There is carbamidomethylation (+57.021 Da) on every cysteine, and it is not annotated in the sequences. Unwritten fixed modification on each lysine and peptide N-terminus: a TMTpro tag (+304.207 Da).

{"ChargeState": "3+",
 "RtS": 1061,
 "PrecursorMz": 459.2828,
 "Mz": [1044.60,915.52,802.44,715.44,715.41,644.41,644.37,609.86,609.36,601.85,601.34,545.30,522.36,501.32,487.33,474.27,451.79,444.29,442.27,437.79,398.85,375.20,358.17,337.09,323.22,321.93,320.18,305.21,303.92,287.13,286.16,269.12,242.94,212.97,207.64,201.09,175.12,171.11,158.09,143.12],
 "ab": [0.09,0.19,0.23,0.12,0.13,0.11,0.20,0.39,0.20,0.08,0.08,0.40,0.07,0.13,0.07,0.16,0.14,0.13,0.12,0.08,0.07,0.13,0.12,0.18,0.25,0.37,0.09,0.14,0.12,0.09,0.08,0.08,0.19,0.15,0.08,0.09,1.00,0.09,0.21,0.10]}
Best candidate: RISAVAVAER 99%
Modified residues: only the fixed ones
Error: -0.2 ppm
Bond coverage: 8 of 9
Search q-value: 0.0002
Organism: Rattus norvegicus
Precursor neutral mass: 1374.827 Da
Fragment ions:
143.12,int. AV-CO
158.09,y1-NH3
171.11,int. AV
175.12,y1
201.09,int. AE
287.13,y2-NH3
305.21,cleaved tag
358.17,y3-NH3
375.20,y3
451.79,b6++
474.27,y4
501.32,b7++
545.30,y5
644.37,y6
644.41,b3-NH3
715.41,y7
715.44,b4-NH3
802.44,y8
915.52,y9

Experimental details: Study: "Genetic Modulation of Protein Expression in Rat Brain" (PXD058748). Organism: Rattus norvegicus. Conditions of this sample: material: whole brain. The protease used was trypsin. Setup: Orbitrap Fusion, HCD.